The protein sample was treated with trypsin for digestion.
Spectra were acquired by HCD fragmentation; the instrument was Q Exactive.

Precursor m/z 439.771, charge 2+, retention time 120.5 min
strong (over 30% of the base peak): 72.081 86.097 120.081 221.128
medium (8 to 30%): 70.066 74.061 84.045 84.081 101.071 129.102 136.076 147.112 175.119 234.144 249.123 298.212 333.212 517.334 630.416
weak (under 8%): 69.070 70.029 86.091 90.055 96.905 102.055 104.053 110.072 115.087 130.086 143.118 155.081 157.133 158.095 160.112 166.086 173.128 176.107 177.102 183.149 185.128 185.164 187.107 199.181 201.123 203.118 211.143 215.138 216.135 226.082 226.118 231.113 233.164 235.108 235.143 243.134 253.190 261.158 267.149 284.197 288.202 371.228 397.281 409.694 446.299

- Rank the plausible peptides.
  TFLAIVSK
Confidence in the match: 99%
Also possible: none in contention

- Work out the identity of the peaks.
  72.08 immonium V; 74.06 a(1); 84.08 immonium K-NH3; 86.10 immonium L/I; 120.08 immonium F; 129.10 y(1)-H2O; 130.09 y(1)-NH3; 147.11 y(1); 157.13 internal LA-CO; 185.13 internal LA; 187.11 internal VS; 215.14 y(4)-NH3^2; 216.14 y(2)-H2O; 221.13 a(2); 231.11 b(2)-H2O; 233.16 internal FL-CO; 234.14 y(2); 249.12 b(2); 261.16 internal FL; 284.20 internal AIV; 298.21 internal LAI; 333.21 y(3); 371.23 internal AIVS; 397.28 internal LAIV; 446.30 y(4); 517.33 y(5); 630.42 y(6)

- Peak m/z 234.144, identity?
  That's y(2) at m/z 234.144, in other words the last 2 residues (SK), charge 1+.

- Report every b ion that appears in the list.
  b2.

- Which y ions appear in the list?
  y1, y2, y3, y4, y5 and y6.